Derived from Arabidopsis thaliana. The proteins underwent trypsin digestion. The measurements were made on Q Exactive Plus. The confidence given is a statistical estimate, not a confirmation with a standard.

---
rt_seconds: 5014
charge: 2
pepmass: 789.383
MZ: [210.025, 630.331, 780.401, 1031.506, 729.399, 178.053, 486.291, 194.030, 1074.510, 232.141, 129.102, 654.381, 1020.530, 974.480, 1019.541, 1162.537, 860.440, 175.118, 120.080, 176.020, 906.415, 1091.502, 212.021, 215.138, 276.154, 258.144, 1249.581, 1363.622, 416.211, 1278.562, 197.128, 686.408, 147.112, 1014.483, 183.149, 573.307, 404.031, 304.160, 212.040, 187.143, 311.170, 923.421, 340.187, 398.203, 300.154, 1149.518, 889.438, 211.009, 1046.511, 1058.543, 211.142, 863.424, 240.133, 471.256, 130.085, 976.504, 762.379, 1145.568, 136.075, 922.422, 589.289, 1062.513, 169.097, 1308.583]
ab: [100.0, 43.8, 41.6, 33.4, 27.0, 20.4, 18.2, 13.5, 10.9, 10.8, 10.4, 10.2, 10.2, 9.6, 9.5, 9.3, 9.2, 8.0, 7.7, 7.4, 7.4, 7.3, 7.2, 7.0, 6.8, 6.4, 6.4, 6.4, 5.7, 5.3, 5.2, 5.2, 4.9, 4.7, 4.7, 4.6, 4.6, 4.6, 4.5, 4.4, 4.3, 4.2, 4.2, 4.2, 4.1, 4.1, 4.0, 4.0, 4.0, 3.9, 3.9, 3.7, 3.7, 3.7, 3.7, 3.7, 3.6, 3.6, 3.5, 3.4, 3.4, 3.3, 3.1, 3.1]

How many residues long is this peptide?
Number of residues: 16.

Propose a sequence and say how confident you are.
ITNSMGNMVGGGNLGR
Posterior probability: 0.99
Close rivals: n/a

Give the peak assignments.
y1 175.118; y2 232.141; y6 573.307; y7 630.331; y8 729.399; y9 860.440; y10 974.480; y11 1031.506; y12 1162.537; y13 1249.581; y14 1363.622; b2 215.138; b4 416.211; y11-NH3 1014.483; b2-H2O 197.128; b3-H2O 311.170; b4-H2O 398.203; a2 187.143

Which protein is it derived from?
Probable NOT transcription complex subunit VIP2 (VIP2, Q9FPW4), residues 169 to 184 (other genes whose proteins hold it: 1).

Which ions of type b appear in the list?
b2 and b4.